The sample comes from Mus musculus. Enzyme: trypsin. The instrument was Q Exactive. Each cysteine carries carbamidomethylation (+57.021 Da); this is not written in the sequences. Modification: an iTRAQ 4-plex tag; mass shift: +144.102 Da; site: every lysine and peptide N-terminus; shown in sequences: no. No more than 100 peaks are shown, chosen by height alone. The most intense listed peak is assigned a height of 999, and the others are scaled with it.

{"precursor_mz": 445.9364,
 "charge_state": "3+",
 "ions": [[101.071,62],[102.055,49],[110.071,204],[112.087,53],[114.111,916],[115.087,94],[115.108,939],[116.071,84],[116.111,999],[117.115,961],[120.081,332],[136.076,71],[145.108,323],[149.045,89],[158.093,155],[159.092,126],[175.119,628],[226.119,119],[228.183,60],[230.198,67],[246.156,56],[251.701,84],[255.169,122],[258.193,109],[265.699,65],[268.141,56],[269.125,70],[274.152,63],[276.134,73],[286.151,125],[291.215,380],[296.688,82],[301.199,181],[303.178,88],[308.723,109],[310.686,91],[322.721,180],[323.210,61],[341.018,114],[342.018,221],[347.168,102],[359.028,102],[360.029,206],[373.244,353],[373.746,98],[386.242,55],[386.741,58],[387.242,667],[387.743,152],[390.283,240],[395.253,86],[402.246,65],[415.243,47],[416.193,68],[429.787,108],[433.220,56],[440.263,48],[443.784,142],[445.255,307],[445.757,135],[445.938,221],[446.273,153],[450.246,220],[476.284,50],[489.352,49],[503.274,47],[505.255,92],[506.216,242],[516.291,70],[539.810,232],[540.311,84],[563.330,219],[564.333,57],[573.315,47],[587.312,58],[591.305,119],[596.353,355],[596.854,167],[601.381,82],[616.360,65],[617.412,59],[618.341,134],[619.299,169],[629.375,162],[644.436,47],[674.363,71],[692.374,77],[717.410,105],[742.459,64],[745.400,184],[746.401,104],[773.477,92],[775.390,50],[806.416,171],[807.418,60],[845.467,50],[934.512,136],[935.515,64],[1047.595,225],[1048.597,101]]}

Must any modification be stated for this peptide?
No.

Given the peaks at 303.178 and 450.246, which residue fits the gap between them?
Gap: 147.068 | Match: phenylalanine (F) | Residue mass: 147.068

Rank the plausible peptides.
LKNELFQR (prob. 99%)

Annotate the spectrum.
- imm(Q), 101.071
- imm(E), 102.055
- imm(R-17), 112.087
- reporter, 114.111
- reporter, 115.108
- reporter, 116.111
- reporter, 117.115
- imm(F), 120.081
- cleaved tag, 145.108
- y1-17, 158.093
- y1, 175.119
- a1, 230.198
- b1, 258.193
- b2^2+, 265.699
- y2-17, 286.151
- y2, 303.178
- b3^2+, 322.721
- b4^2+, 387.242
- b4^2+ isotope, 387.743
- y3-17, 433.220
- prec-17^3+, 440.263
- b5^2+, 443.784
- prec^3+, 445.938
- prec^3+ isotope, 446.273
- y3, 450.246
- int. KNE, 516.291
- y7^2+, 539.810
- y7^2+ isotope, 540.311
- y4, 563.330
- y4 isotope, 564.333
- int. KNEL, 629.375
- b3, 644.436
- y5-18, 674.363
- y5, 692.374
- b4, 773.477
- y6, 806.416
- y6 isotope, 807.418

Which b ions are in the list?
b1, b2, b3, b4 and b5.

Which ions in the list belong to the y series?
y1, y2, y3, y4, y5, y6 and y7.

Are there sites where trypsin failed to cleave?
The peptide has 1, after K2.